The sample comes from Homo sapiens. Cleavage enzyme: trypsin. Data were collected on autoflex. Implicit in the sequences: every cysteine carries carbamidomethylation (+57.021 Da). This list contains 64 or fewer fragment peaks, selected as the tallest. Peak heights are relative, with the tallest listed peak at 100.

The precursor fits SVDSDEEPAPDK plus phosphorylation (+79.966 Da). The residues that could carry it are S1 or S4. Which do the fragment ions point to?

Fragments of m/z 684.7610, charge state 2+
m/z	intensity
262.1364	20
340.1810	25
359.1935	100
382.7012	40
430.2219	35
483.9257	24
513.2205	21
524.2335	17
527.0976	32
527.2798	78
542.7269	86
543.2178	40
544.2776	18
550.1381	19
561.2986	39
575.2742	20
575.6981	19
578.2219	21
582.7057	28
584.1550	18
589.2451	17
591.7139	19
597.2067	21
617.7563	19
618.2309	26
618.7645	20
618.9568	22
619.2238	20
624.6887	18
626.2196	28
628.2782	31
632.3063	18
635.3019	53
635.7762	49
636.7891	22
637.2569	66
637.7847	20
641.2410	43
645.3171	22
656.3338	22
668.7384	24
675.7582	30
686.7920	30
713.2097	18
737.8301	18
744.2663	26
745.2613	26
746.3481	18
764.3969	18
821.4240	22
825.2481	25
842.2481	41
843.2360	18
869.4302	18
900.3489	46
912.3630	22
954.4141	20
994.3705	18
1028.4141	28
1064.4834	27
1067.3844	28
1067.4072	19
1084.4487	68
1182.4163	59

Result: site S4, SVDS(+79.97)DEEPAPDK. ion(s): y11++ at 641.2410, y9 at 1067.3844 and y10 at 1182.4163 | fits: S4 | does not fit: S1.

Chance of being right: 0.99
Explained peaks:
  359.1935 y3
  542.7269 y10-H3PO4++
  527.2798 y5
  1084.4487 y10-H3PO4
  1182.4163 y10
  635.7762 p-H3PO4++
  641.2410 y11++
  842.2481 b7
  430.2219 y4
  527.0976 int(DS(+79.97)DE)
  675.7582 p-H2O++
  582.7057 y10-H2O++
  1067.3844 y9
  744.2663 b7-H3PO4
  656.3338 y6
  912.3630 b9-H3PO4
  262.1364 y2
  591.7139 y10++
  584.1550 b5
  713.2097 b6